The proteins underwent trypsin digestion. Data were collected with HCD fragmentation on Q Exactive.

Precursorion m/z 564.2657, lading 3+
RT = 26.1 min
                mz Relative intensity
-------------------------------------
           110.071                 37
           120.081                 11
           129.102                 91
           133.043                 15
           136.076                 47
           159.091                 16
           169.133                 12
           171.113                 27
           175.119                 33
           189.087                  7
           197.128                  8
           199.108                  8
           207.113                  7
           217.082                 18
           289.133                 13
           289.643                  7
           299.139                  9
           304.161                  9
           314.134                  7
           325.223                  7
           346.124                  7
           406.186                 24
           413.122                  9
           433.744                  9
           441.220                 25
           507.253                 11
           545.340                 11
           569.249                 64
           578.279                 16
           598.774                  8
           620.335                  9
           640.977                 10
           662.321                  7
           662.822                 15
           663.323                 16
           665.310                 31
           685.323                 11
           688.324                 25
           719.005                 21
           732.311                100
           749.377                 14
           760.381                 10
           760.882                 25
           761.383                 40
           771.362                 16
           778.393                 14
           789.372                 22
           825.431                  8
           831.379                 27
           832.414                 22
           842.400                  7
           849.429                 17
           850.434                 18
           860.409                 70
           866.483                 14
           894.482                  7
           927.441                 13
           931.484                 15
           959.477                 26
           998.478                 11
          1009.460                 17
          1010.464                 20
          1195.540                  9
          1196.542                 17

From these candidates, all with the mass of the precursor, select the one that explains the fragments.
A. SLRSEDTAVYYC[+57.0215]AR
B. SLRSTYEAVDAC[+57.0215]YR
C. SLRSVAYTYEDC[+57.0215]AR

Select A (SLRSEDTAVYYC[+57.0215]AR). b and y ions matched to peaks: 9 for A, 2 for B and 2 for C.

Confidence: 99%
Annotated peaks: 732.31 (y5), 860.41 (b8), 569.25 (y4), 136.08 (immonium Y), 175.12 (y1), 831.38 (y6), 959.48 (b9), 688.32 (b6), 406.19 (y3), 789.37 (b7), 832.41 (a8), 771.36 (b7-H2O), 133.04 (immonium C(cam)), 931.48 (a9), 346.12 (internal EDT), 842.40 (b8-H2O)